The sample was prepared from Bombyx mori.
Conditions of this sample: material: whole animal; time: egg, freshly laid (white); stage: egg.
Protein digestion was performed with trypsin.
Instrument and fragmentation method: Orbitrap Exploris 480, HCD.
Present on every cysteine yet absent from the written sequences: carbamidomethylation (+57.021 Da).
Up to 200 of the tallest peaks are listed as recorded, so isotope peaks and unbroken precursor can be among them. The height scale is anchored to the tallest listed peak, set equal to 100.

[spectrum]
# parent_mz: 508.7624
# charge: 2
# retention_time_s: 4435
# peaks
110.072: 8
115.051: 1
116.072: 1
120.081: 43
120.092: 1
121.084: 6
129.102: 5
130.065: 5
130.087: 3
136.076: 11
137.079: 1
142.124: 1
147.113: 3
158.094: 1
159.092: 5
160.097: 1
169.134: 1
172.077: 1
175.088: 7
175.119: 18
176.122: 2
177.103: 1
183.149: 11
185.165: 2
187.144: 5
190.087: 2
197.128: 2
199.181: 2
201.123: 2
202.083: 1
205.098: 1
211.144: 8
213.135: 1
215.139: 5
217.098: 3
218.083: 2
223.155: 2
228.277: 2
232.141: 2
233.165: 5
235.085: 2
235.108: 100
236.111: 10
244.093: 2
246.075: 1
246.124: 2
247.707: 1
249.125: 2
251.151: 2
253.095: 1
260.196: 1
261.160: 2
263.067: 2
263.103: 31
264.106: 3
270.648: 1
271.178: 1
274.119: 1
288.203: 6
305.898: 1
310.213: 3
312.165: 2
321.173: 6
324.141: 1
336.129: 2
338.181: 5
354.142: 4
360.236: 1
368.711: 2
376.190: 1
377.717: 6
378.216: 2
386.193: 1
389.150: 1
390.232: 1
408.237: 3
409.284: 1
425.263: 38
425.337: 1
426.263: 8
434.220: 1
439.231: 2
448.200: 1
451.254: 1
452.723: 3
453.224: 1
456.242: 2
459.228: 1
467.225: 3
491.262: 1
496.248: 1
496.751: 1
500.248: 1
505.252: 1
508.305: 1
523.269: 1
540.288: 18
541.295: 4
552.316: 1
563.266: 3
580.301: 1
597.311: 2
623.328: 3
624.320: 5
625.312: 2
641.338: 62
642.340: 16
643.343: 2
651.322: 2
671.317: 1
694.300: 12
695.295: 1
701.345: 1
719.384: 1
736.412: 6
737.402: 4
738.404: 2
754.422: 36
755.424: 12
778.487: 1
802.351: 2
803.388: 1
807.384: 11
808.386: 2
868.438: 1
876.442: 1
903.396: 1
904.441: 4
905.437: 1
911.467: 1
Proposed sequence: DFLTDHLR
How sure: 99%
Mods: none; Molecular formula: C45H69N13O14; Calculated monoisotopic mass: 1015.5087 Da; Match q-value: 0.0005
Ion assignments:
m/z 175.12: y1
m/z 288.20: y2
m/z 425.26: y3
m/z 540.29: y4
m/z 270.65: y4 2+
m/z 641.34: y5
m/z 321.17: y5 2+
m/z 754.42: y6
m/z 377.72: y6 2+
m/z 451.25: y7 2+
m/z 263.10: b2
m/z 376.19: b3
m/z 158.09: y1-NH3
m/z 271.18: y2-NH3
m/z 408.24: y3-NH3
m/z 523.27: y4-NH3
m/z 623.33: y5-H2O
m/z 312.17: y5-H2O 2+
m/z 736.41: y6-H2O
m/z 737.40: y6-NH3
m/z 368.71: y6-H2O 2+
m/z 459.23: b4-H2O
m/z 235.11: a2
m/z 500.25: precursor-NH3 2+
m/z 187.14: internal-LT-CO
m/z 197.13: internal-LT-H2O
m/z 215.14: internal-LT
m/z 223.16: internal-HL-CO
m/z 233.17: internal-FL-CO
m/z 251.15: internal-HL
m/z 253.10: internal-DH
m/z 261.16: internal-FL
m/z 336.13: internal-TDH-H2O
m/z 354.14: internal-TDH
m/z 467.23: internal-LTDH
m/z 110.07: H immonium
m/z 120.08: F immonium
m/z 121.08: F immonium isotope
m/z 176.12: y1 isotope
m/z 236.11: a2 isotope
m/z 264.11: b2 isotope
m/z 378.22: y6 2+ isotope
m/z 426.26: y3 isotope
m/z 541.30: y4 isotope
m/z 642.34: y5 isotope
m/z 643.34: y5 2nd isotope
m/z 738.40: y6-NH3 isotope
m/z 755.42: y6 isotope